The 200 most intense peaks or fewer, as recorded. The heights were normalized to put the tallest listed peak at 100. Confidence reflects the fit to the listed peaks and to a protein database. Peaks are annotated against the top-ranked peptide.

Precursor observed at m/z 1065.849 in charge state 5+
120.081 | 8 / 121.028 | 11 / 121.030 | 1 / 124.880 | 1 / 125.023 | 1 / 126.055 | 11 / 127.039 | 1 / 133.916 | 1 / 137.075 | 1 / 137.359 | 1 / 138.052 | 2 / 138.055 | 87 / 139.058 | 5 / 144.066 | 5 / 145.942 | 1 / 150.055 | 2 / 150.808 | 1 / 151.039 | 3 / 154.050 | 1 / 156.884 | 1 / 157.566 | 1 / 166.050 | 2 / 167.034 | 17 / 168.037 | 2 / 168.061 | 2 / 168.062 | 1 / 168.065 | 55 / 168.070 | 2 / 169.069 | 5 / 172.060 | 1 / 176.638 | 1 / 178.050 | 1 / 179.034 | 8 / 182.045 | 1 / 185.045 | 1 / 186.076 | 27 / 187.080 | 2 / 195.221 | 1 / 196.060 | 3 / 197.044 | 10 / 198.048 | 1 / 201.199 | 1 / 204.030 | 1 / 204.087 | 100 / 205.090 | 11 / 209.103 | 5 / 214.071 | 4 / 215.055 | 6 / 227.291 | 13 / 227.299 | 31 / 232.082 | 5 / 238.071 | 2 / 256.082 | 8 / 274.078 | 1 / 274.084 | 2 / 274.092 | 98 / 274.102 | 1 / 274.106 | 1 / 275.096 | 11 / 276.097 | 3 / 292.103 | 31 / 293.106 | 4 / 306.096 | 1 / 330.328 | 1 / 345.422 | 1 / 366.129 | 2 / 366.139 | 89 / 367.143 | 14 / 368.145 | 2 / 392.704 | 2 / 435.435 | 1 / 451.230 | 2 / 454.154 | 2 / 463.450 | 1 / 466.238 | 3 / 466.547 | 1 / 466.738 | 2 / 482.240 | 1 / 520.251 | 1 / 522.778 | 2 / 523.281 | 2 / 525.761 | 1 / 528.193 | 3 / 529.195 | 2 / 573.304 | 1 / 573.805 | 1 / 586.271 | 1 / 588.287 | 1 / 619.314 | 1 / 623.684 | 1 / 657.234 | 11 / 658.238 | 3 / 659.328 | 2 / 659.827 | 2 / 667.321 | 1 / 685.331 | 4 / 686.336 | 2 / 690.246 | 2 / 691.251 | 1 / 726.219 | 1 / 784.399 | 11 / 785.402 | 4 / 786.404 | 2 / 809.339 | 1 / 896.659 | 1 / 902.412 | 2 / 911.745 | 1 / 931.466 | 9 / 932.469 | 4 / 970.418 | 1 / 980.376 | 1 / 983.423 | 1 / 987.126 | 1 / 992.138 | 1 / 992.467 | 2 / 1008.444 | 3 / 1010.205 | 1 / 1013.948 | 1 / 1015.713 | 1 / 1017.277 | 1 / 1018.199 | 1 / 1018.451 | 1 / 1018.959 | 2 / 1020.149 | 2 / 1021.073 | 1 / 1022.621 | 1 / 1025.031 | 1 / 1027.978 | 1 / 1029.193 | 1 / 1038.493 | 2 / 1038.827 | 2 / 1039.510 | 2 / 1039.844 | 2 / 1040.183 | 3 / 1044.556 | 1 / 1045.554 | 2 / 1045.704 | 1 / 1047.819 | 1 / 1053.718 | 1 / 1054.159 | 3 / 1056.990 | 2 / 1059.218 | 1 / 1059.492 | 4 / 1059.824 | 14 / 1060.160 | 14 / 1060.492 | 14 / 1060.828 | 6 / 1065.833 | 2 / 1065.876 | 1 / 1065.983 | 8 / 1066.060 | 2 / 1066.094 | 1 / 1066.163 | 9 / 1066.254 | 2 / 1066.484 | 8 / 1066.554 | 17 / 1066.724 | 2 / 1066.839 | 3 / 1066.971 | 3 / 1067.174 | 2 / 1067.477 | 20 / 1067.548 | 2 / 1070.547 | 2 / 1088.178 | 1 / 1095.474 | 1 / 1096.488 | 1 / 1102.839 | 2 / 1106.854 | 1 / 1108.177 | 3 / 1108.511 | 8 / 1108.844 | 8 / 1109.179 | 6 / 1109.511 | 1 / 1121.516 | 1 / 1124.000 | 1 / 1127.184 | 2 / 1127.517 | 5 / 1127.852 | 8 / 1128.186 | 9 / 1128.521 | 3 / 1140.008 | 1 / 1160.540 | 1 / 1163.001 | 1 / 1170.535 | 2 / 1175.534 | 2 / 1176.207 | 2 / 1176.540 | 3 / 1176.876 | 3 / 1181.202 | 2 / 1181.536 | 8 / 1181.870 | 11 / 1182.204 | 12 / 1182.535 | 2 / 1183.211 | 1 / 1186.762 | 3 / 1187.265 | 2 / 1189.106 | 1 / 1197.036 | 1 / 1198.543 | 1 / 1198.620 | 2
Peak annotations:
* 120.081 = Imm-F
* 138.055 = HexNAc fragment
* 139.058 = HexNAc fragment iso1
* 144.066 = HexNAc fragment
* 168.065 = HexNAc-2H2O
* 169.069 = HexNAc-2H2O iso1
* 186.076 = HexNAc-H2O
* 187.080 = HexNAc-H2O iso1
* 204.087 = HexNAc
* 205.090 = HexNAc iso1
* 209.103 = b2
* 274.092 = NeuAc-H2O
* 274.102 = int(TDG)
* 275.096 = NeuAc-H2O iso1
* 276.097 = NeuAc-H2O iso2
* 292.103 = NeuAc
* 293.106 = NeuAc iso1
* 366.139 = HexHexNAc
* 367.143 = HexHexNAc iso1
* 368.145 = HexHexNAc iso2
* 392.704 = b7^2
* 451.230 = b4
* 466.238 = b8^2
* 466.738 = b8^2 iso1
* 522.778 = b9^2
* 523.281 = b9^2 iso1
* 528.193 = Hex2HexNAc
* 529.195 = Hex2HexNAc iso1
* 573.304 = b10^2
* 573.805 = b10^2 iso1
* 657.234 = HexHexNAcNeuAc
* 658.238 = HexHexNAcNeuAc iso1
* 659.328 = b12^2
* 659.827 = b12^2 iso1
* 685.331 = b6
* 686.336 = b6 iso1
* 784.399 = b7
* 785.402 = b7 iso1
* 786.404 = b7 iso2
* 931.466 = b8
* 932.469 = b8 iso1
* 970.418 = y8
* 1044.556 = b9
* 1045.554 = b9 iso1
* 1059.492 = Y1^3
* 1059.824 = Y1^3 iso1
* 1060.160 = Y1^3 iso2
* 1060.492 = Y1^3 iso3
* 1108.177 = Y1+Fuc^3
* 1108.511 = Y1+Fuc^3 iso1
* 1108.844 = Y1+Fuc^3 iso2
* 1109.179 = Y1+Fuc^3 iso3
* 1127.184 = Y2^3
* 1127.517 = Y2^3 iso1
* 1127.852 = Y2^3 iso2
* 1128.186 = Y2^3 iso3
* 1170.535 = y10
* 1181.202 = Y3^3
* 1181.536 = Y3^3 iso1
* 1181.870 = Y3^3 iso2
* 1182.204 = Y3^3 iso3
Match: HAELSFVFLTDGVTGN(+2350.83)DSLHESAHSM(+15.99)R as its M+1 isotope
P(correct): 90%
Not ruled out: nothing close
Mods: an N-glycan of composition HexNAc4Hex5Fuc1NeuAc2 on N16 and oxidation on M26; Chemical formula: C217H339N43O109S; Matched intensity: 67%; Bonds covered: 10 of 26; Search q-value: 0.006; From protein: Collagen alpha-2(VI) chain (COL6A2, P12110); Precursor neutral mass: 5324.209 Da (M+1 peak); Residues the ladder does not order: H1-A2, E3-L4, S5-F6, D11-G12, V13-D17, S18-L19, H20-R27

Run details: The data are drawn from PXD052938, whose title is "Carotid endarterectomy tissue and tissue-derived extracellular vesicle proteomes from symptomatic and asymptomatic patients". The sample comes from Homo sapiens. The digest was prepared with trypsin. The measurements used Orbitrap Exploris 480 as the mass spectrometer and HCD for fragmentation.